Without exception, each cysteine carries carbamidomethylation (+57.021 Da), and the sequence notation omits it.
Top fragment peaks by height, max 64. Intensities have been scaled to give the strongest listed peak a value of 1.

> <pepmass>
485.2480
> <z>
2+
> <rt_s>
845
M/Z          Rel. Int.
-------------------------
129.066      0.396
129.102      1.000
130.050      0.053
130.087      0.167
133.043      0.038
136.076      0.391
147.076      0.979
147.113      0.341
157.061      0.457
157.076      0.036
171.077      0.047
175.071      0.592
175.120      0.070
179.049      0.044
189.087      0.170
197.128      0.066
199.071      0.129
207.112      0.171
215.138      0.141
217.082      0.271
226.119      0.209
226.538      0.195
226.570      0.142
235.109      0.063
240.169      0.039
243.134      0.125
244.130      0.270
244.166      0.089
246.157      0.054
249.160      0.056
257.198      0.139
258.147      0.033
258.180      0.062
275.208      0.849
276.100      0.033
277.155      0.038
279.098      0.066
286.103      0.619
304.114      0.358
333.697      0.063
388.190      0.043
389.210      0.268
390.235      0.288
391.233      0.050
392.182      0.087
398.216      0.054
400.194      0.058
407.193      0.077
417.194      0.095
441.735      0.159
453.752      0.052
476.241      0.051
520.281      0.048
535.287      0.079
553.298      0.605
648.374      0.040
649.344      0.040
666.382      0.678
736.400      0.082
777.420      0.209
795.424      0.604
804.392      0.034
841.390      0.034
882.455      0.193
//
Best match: SSELYDKK, confident
PTMs: none | Formula: C42H68N10O16 | Theoretical neutral mass: 968.4815 Da | Error: -0.0 ppm | Matched intensity: 82% | Bond coverage: 7 of 7 | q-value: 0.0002 | Source protein: Cellobiose phosphorylase (Ferpe_0439, H9UAN6) | Protein positions: 849-856 | Species: Fervidobacterium pennivorans | Residues whose order the peaks leave open: none
Marked peaks: y1-H2O 129.102; y1-NH3 130.087; immonium Y 136.076; a2 147.076; y1 147.113; b2-H2O 157.061; b2 175.071; int. SE-CO 189.087; int. SE-H2O 199.071; int. EL-CO 215.138; int. SE 217.082; int. EL 243.134; int. DK 244.130; y2-H2O 257.198; y2-NH3 258.180; y2 275.208; y4²⁺ 277.155; int. YD 279.098; b3-H2O 286.103; b3 304.114; y5²⁺ 333.697; y6-H2O²⁺ 389.210; y3 390.235; int. LYD 392.182; y6²⁺ 398.216; int. YDK 407.193; b4 417.194; y7²⁺ 441.735; p-H2O²⁺ 476.241; y4-H2O 535.287; y4 553.298; y5-H2O 648.374; y5 666.382; y6-H2O 777.420; y6 795.424; y7 882.455

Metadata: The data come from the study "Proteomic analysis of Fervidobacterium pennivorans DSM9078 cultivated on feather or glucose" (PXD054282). The sample was prepared from Fervidobacterium pennivorans DSM 9078. Protease for the digest: trypsin. Run on Orbitrap Exploris 480.